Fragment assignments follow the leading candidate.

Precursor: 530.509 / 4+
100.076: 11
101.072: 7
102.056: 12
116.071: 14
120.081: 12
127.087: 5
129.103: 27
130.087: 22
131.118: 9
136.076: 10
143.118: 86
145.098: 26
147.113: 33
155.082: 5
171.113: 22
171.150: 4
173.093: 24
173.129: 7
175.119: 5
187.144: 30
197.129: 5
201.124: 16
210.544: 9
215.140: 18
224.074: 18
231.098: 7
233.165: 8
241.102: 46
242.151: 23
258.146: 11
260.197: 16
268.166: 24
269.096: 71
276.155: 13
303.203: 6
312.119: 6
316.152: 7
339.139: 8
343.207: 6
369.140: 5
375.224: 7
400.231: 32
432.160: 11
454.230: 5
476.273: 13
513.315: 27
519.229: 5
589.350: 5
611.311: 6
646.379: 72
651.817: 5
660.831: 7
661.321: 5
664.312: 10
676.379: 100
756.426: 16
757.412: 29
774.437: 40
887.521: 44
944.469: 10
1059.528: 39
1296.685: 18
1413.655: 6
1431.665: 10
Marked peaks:
y1 +K	147.113
y2 +E	276.155
y3 +V	375.224
y11 2+	660.831
b2 +AV	171.113
y1-H2O	129.103
y1-NH3	130.087
y2-H2O	258.146
y11-H2O 2+	651.817
y12-H2O	1431.665
a2	143.118
immonium E	102.056
Rank 1: AVEEAGIEPVDRPEIDVEK with an aluminium ion in place of three protons (+23.958 Da) (unlocalised) [0.40]

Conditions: Material from Bacillus subtilis subsp. subtilis str. 168 was analysed. Sample details: strain: 168. Proteins were proteolysed with trypsin. Analysis was carried out on Q Exactive.